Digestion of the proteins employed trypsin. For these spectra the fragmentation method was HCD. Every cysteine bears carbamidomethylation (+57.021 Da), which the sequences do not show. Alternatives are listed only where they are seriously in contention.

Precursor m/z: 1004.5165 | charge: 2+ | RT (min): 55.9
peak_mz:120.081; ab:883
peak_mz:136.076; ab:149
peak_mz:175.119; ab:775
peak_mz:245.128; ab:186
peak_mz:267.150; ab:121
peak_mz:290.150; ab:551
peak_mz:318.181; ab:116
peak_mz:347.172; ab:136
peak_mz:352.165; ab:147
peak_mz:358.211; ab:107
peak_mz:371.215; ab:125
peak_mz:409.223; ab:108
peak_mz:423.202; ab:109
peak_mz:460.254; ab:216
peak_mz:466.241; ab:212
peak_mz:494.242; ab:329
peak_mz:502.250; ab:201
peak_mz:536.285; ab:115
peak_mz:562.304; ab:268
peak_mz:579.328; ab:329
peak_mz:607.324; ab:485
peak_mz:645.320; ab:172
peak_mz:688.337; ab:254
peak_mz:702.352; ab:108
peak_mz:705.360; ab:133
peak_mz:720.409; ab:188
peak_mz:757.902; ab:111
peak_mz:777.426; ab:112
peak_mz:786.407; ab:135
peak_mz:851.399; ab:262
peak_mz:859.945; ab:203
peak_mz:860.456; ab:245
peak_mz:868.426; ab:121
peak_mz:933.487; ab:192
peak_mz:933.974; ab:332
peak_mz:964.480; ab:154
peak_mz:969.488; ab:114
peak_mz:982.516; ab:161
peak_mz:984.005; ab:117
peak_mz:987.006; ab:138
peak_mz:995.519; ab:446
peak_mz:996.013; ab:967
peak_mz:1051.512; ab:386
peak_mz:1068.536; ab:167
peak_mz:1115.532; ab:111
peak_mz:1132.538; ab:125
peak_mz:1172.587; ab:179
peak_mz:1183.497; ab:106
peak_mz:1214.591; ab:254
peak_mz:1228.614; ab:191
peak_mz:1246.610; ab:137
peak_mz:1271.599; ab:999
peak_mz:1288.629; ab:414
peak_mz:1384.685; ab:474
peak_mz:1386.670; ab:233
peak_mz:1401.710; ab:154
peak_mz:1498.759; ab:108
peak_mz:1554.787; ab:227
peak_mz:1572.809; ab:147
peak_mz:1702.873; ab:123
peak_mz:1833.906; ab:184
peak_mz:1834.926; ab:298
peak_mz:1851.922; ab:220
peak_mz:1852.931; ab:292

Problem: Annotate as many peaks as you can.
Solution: 175.119 (y1); 705.360 (y5); 868.426 (y6); 1068.536 (y8); 1288.629 (y10); 1401.710 (y11); 757.902 (y12(2+)); 786.407 (y13(2+)); 859.945 (y14(2+)); 933.487 (y15(2+)); 290.150 (b3); 494.242 (b5); 607.324 (b6); 720.409 (b7); 777.426 (b8); 1833.906 (b16); 371.215 (y3-NH3); 502.250 (y4-NH3); 688.337 (y5-NH3); 851.399 (y6-NH3); 964.480 (y7-NH3); 1051.512 (y8-NH3); 1214.591 (y9-NH3); 1271.599 (y10-NH3); 1384.685 (y11-NH3); 1554.787 (y13-NH3); 466.241 (a5); 579.328 (a6); 995.519 (parent-H2O(2+)); 996.013 (parent-NH3(2+)); 318.181 (internal FGL); 352.165 (internal FFG); 423.202 (internal AFFG); 120.081 (immonium F); 136.076 (immonium Y)

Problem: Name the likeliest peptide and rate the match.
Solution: AAFFGLLGYSLYWMGRR - almost certain, 99%

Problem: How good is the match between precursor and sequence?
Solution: The theoretical value, m/z 1004.5167, yields a relative error of -0.2 ppm.